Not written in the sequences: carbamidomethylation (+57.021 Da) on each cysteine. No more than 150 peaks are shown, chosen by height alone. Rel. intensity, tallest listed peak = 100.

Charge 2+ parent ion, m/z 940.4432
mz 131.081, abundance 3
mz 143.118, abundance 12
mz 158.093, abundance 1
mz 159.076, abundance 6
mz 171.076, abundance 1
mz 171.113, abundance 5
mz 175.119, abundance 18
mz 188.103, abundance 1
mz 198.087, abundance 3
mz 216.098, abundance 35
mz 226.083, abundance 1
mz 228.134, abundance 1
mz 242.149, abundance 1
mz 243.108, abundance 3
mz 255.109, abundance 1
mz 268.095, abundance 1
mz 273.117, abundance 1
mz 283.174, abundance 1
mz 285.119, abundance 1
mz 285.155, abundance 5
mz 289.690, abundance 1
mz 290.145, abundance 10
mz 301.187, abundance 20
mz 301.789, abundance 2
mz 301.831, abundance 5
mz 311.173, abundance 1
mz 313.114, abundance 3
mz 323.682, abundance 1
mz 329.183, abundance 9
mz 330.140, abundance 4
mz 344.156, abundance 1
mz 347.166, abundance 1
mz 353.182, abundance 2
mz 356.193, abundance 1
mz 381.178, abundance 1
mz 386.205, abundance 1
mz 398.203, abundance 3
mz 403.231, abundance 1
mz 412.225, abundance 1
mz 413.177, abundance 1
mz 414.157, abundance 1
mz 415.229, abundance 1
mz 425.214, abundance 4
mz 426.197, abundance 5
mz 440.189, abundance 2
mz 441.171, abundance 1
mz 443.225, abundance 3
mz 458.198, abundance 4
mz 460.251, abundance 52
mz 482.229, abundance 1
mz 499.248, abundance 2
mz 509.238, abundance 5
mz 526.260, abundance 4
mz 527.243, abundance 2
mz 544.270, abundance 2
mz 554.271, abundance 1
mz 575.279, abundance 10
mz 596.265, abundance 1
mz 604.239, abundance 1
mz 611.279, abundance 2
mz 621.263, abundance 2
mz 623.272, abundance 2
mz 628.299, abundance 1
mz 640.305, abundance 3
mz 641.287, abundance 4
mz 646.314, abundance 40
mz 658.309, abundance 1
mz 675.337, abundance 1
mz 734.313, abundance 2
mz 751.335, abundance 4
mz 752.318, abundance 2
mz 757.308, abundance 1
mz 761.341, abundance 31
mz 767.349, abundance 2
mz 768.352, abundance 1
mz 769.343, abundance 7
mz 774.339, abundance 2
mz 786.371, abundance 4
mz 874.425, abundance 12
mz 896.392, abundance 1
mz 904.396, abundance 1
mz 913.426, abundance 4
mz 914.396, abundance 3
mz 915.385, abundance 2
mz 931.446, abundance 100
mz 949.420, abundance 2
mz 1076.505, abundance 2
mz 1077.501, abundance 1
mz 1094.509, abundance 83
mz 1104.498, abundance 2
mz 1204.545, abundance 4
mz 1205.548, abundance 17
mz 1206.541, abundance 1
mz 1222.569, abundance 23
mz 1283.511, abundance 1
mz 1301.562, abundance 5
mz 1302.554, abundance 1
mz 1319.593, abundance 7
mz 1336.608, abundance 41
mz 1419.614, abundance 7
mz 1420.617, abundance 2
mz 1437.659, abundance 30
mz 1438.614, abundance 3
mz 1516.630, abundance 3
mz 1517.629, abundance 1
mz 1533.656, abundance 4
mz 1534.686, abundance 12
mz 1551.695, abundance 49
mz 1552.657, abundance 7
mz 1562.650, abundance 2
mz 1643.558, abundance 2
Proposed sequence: SAGINTNQYGLDADGIDR
Est. probability: 99%
Lower-ranked matches: none
Modifications: none; Formula: C77H122N24O31; Monoisotopic mass: 1878.8708 Da; Error: +0.6 ppm; Share of listed intensity explained: 86%; Bonds covered: 16 of 17; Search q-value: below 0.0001; Source protein: Uncharacterized protein (SMACR_03183, A0A8S8ZYU0); Position in protein: 109-126
Explained peaks: 175.119 (y1+) | 290.145 (y2+) | 403.231 (y3+) | 460.251 (y4+) | 575.279 (y5+) | 646.314 (y6+) | 761.341 (y7+) | 874.425 (y8+) | 931.446 (y9+) | 1094.509 (y10+) | 1222.569 (y11+) | 1336.608 (y12+) | 1437.659 (y13+) | 1551.695 (y14+) | 159.076 (b2+) | 216.098 (b3+) | 329.183 (b4+) | 443.225 (b5+) | 544.270 (b6+) | 658.309 (b7+) | 786.371 (b8+) | 158.093 (y1-NH3+) | 273.117 (y2-NH3+) | 386.205 (y3-NH3+) | 628.299 (y6-H2O+) | 1076.505 (y10-H2O+) | 1205.548 (y11-NH3+) | 1319.593 (y12-NH3+) | 1534.686 (y14-NH3+) | 767.349 (y14-H2O++) | 198.087 (b3-H2O+) | 311.173 (b4-H2O+) | 425.214 (b5-H2O+) | 426.197 (b5-NH3+) | 526.260 (b6-H2O+) | 527.243 (b6-NH3+) | 640.305 (b7-H2O+) | 641.287 (b7-NH3+) | 769.343 (b8-NH3+) | 131.081 (a2+) | 188.103 (a3+) | 301.187 (a4+) | 415.229 (a5+) | 143.118 (internal-GI-CO) | 171.113 (internal-GI) | 228.134 (internal-IN) | 242.149 (internal-AGI) | 243.108 (internal-NQ) | 285.155 (internal-GIN) | 330.140 (internal-NTN) | 344.156 (internal-TNQ) | 356.193 (internal-AGIN) | 458.198 (internal-NTNQ) | 1077.501 (y10-H2O+ 13C)

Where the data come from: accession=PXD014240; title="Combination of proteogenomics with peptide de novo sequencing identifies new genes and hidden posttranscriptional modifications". Taxon: Sordaria macrospora. Conditions of this sample: strain: R19027 (wild type); genotype: wild type; genome: PRJNA391581; material: mycelium; time: 7 days; medium: BMM liquid medium; method: trypsin digestion, pH 8. Digestion of the proteins employed trypsin.